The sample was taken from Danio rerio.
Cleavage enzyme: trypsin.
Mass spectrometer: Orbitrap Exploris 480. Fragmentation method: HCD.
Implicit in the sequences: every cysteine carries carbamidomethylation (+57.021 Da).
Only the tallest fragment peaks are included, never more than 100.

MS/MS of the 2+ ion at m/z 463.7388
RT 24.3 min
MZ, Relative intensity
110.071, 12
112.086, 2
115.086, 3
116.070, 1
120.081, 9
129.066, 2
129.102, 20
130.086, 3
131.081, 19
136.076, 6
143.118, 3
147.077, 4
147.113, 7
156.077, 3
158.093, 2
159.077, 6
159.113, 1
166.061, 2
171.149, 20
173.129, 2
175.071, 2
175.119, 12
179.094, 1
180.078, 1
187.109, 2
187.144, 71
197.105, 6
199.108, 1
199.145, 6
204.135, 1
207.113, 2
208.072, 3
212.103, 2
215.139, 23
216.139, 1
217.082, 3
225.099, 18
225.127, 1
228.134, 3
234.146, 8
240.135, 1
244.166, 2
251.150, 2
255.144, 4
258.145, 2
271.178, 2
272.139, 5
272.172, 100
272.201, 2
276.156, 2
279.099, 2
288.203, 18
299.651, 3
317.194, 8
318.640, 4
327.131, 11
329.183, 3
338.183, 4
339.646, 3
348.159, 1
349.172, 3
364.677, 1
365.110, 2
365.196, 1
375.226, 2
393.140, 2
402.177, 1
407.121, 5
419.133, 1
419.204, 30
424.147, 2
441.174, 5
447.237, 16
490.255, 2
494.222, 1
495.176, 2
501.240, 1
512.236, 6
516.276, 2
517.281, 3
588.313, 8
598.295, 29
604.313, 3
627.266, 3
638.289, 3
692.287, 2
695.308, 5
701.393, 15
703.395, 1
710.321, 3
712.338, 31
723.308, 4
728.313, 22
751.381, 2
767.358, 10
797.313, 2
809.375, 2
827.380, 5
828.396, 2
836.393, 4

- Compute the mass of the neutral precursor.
  From (m/z − 1.00728) × 2 we get 925.463 Da.

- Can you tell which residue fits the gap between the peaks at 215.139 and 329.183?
  The residue matching the gap of 114.044 is asparagine (N), residue mass 114.043.

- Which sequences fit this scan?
  TLNPNDPR (95%)

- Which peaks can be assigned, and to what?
  112.086 [R-NH3 immonium], 158.093 [y_1-NH3], 175.119 [y_1], 187.144 [a_2], 212.103 [NP internal], 215.139 [b_2], 228.134 [LN internal], 255.144 [y_2-NH3], 272.172 [y_2], 299.651 [y_5++], 327.131 [PND internal], 329.183 [b_3], 348.159 [y_6-NH3++], 441.174 [NPND internal], 501.240 [y_4], 598.295 [y_5], 695.308 [y_6-NH3], 712.338 [y_6]

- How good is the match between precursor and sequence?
  We calculate m/z 463.7381, so the error is +1.4 ppm.